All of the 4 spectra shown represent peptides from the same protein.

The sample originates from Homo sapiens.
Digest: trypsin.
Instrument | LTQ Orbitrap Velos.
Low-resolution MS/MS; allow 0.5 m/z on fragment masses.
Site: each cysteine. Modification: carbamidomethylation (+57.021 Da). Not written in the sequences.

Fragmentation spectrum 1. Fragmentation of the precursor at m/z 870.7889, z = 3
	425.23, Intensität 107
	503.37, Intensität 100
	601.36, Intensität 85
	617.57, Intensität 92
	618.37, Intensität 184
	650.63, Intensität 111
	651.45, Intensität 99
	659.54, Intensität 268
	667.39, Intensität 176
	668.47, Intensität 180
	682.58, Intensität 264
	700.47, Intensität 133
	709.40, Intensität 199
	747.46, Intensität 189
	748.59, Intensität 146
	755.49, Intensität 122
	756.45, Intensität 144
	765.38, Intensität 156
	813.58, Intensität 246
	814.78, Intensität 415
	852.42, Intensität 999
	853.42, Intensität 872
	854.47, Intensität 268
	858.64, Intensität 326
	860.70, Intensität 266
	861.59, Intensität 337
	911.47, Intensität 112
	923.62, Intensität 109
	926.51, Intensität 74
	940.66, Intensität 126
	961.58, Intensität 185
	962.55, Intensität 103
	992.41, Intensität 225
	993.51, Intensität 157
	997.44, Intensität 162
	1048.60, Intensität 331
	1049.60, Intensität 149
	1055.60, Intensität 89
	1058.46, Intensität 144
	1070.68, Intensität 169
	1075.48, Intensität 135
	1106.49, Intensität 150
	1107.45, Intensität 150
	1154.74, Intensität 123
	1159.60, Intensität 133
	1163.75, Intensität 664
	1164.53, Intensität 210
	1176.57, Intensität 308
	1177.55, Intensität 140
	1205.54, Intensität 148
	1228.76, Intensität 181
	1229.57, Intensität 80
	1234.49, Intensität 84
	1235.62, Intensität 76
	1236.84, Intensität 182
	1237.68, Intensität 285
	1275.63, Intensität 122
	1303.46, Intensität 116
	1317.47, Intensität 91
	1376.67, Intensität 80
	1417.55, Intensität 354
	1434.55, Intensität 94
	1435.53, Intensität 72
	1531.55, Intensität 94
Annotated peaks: 503.37 is y4, 601.36 is y5-NH3, 618.37 is y5, 668.47 is b11²⁺, 747.46 is y6, 765.38 is b6, 923.62 is y16²⁺ or b16-H2O²⁺, 961.58 is y8, 962.55 is y8 isotope, 992.41 is b8, 993.51 is b8 isotope, 997.44 is b17²⁺ or y17²⁺, 1048.60 is y9, 1049.60 is y9 isotope, 1070.68 is y18²⁺, 1106.49 is b9, 1154.74 is y20-H2O²⁺, 1159.60 is y10-NH3, 1163.75 is y20²⁺, 1176.57 is y10, 1177.55 is y10 isotope, 1228.76 is b21²⁺, 1234.49 is b10, 1235.62 is b10 isotope, 1275.63 is y11, 1376.67 is y12, 1434.55 is b12, 1435.53 is b12 isotope
What it could be:
1. HFGEFFNLNQTVQSTIEDIK(+8)VK(+8), 0.99

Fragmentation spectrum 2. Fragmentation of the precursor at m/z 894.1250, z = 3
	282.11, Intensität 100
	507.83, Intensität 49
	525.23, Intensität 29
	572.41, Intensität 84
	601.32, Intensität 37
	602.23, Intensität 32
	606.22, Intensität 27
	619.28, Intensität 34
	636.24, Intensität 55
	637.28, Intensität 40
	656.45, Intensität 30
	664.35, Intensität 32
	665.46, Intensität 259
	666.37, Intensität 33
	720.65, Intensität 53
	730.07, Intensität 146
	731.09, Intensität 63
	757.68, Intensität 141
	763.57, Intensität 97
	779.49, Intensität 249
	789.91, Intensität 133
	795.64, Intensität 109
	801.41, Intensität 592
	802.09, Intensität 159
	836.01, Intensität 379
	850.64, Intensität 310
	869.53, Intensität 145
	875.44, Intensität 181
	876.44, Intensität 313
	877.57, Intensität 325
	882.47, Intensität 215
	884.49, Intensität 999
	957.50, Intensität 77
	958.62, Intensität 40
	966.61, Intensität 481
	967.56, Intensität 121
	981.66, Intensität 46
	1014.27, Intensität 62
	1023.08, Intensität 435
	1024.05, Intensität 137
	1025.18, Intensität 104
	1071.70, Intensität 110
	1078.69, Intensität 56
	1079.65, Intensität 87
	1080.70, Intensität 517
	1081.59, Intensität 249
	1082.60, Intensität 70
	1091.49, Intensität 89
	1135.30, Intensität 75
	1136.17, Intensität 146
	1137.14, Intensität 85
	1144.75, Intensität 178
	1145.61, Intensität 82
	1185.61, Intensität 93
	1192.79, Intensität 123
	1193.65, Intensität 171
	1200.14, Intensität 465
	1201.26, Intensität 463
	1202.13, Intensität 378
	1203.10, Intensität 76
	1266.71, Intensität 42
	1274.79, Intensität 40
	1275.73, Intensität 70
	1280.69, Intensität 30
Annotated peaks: 282.11 is y2, 507.83 is y8²⁺, 525.23 is y4, 572.41 is y9²⁺, 619.28 is b5-NH3, 656.45 is y11-H2O²⁺, 665.46 is y11²⁺, 730.07 is y12²⁺, 757.68 is b19³⁺ or y19-H2O³⁺, 763.57 is y19³⁺, 779.49 is y13²⁺, 801.41 is y20³⁺, 836.01 is y14²⁺, 850.64 is y21³⁺, 957.50 is y16-H2O²⁺, 966.61 is y16²⁺, 1023.08 is y17²⁺, 1071.70 is y18-H2O²⁺, 1078.69 is b18²⁺, 1080.70 is y18²⁺, 1144.75 is y19²⁺, 1192.79 is y20-H2O²⁺, 1200.14 is b20²⁺
What it could be:
1. MFNQDIEK(+4)LVEGEEVVR(+6)ENETR(+6), 0.99

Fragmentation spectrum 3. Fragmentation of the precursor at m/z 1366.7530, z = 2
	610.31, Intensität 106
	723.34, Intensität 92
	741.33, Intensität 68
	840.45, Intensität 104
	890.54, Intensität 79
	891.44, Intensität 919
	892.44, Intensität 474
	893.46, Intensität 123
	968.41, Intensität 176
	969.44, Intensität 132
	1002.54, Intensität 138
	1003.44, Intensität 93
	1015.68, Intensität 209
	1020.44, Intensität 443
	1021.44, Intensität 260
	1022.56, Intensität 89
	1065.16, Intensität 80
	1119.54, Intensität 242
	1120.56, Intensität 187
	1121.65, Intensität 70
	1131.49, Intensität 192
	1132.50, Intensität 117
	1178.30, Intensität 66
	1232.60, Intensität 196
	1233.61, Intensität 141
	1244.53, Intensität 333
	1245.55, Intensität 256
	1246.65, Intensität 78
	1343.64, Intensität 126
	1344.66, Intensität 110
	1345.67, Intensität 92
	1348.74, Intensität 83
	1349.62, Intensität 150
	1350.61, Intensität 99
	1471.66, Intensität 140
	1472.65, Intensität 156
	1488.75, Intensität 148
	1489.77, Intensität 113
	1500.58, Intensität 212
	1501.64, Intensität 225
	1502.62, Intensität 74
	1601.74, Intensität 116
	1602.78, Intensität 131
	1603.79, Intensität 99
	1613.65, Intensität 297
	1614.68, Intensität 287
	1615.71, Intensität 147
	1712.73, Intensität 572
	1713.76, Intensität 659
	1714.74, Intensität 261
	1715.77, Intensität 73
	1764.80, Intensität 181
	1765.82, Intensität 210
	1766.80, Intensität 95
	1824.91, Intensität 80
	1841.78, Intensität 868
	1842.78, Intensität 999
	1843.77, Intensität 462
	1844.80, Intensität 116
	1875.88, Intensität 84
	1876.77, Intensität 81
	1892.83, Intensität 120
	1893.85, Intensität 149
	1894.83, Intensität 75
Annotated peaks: 610.31 is y5, 723.34 is y6, 840.45 is b7, 891.44 is y8, 892.44 is y8 isotope, 968.41 is b8, 969.44 is b8 isotope, 1002.54 is y9-H2O, 1015.68 is y17²⁺, 1020.44 is y9, 1021.44 is y9 isotope, 1065.16 is y18²⁺, 1119.54 is y10, 1120.56 is y10 isotope, 1131.49 is b9, 1132.50 is b9 isotope, 1178.30 is y20²⁺, 1232.60 is y11, 1233.61 is y11 isotope, 1244.53 is b10, 1245.55 is b10 isotope, 1343.64 is y12-NH3, 1344.66 is y12-NH3 isotope, 1471.66 is y13-NH3, 1472.65 is a12, 1488.75 is y13, 1489.77 is y13 isotope, 1500.58 is b12, 1501.64 is b12 isotope, 1601.74 is y14, 1602.78 is y14 isotope, 1613.65 is b13, 1614.68 is b13 isotope, 1712.73 is b14, 1713.76 is b14 isotope, 1764.80 is y15, 1765.82 is y15 isotope, 1824.91 is b15-NH3, 1841.78 is b15, 1842.78 is b15 isotope, 1875.88 is y16-NH3, 1876.77 is y16-NH3 isotope, 1892.83 is y16, 1893.85 is y16 isotope
What it could be:
1. TFEIIVHQYIQQLVEPALSMLQK(+4), 0.99

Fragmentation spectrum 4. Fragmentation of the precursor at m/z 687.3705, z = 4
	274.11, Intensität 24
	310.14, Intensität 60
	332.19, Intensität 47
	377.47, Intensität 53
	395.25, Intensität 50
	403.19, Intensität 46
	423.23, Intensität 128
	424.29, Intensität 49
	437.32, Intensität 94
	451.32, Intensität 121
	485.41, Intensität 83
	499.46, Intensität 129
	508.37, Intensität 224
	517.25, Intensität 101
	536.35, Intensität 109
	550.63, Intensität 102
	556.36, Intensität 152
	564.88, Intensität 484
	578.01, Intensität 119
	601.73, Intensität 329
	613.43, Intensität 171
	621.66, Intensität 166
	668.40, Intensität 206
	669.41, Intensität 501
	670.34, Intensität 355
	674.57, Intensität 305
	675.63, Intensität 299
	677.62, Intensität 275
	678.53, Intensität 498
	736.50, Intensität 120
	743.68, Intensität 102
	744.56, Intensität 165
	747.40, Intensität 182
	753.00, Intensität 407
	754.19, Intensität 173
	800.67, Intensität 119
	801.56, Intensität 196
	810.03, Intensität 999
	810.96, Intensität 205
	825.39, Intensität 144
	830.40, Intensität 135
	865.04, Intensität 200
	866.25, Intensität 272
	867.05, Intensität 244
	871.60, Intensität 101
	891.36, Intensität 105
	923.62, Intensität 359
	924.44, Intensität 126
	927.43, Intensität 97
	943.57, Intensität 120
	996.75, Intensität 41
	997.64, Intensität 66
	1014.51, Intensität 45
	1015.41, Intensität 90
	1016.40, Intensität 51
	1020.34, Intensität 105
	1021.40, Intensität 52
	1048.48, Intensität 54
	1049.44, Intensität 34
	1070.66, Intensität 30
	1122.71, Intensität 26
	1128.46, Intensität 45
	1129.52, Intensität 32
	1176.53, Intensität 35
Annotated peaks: 274.11 is b2, 403.19 is b3-H2O, 451.32 is b7²⁺, 508.37 is b8²⁺, 564.88 is b9²⁺, 736.50 is b12²⁺ or b6-H2O, 747.40 is y6, 753.00 is y13²⁺, 810.03 is y14²⁺, 825.39 is y21³⁺, 865.04 is b22³⁺ or y22-H2O³⁺, 923.62 is y16²⁺, 943.57 is y8-H2O, 1015.41 is b8, 1016.40 is b8 isotope, 1048.48 is y9, 1049.44 is y9 isotope, 1070.66 is y18²⁺, 1122.71 is b19²⁺, 1128.46 is b9, 1129.52 is b9 isotope, 1176.53 is y10
What it could be:
1. K(+8)HFGEFFNLNQTVQSTIEDIK(+8)VK(+8), 0.99

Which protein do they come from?
Interferon-induced GTP-binding protein Mx2 (MX2, P20592).

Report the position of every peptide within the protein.
MFNQDIEKLVEGEEVVRENETR (428-449), TFEIIVHQYIQQLVEPALSMLQK (500-522), KHFGEFFNLNQTVQSTIEDIKVK (537-559), HFGEFFNLNQTVQSTIEDIKVK (538-559).

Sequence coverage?
The peptides cover 68 of the 715 residues, i.e. 10%.